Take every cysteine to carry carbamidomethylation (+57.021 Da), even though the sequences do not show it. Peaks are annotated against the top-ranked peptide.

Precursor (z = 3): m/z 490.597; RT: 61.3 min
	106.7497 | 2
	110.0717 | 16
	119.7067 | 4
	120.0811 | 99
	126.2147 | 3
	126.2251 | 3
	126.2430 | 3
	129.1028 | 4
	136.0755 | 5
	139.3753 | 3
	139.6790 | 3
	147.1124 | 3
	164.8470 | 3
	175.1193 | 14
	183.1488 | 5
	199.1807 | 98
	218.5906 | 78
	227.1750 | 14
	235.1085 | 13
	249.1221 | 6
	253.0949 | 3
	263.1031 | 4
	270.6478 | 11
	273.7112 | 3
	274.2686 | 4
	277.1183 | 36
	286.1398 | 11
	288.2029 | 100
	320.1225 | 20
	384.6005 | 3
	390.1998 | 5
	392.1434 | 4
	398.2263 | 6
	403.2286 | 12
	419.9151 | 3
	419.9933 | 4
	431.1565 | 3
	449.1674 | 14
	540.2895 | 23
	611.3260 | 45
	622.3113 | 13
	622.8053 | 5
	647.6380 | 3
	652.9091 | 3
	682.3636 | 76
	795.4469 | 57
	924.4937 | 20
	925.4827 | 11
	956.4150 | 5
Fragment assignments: y1 (175.1193) | y2 (288.2029) | y3 (403.2286) | y4 (540.2895) | y4(2+) (270.6478) | y5 (611.3260) | y6 (682.3636) | y7 (795.4469) | y7(2+) (398.2263) | y8 (924.4937) | y11(2+) (622.3113) | b2 (227.1750) | a2 (199.1807) | internal DF-CO (235.1085) | internal FE-CO (249.1221) | internal HD (253.0949) | internal DF (263.1031) | internal FE (277.1183) | internal LGD (286.1398) | internal GDF (320.1225) | internal FEL (390.1998) | internal DFE (392.1434) | internal GDFE (449.1674) | immonium H (110.0717) | immonium F (120.0811)
Match: LLGDFELAAHDLR (prob. 99%)
Calculated mass: 1468.7674 Da; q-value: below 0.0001; Protein's organism: Drosophila melanogaster; Measured neutral mass: 1468.769 Da; Residues the ladder does not order: G3-F5

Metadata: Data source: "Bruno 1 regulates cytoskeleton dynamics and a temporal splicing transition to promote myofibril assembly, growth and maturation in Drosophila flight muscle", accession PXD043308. The sample derives from Drosophila melanogaster. Sample details: material: flight muscle. The sample was digested using trypsin. Instrument: Q Exactive HF; fragmentation: HCD.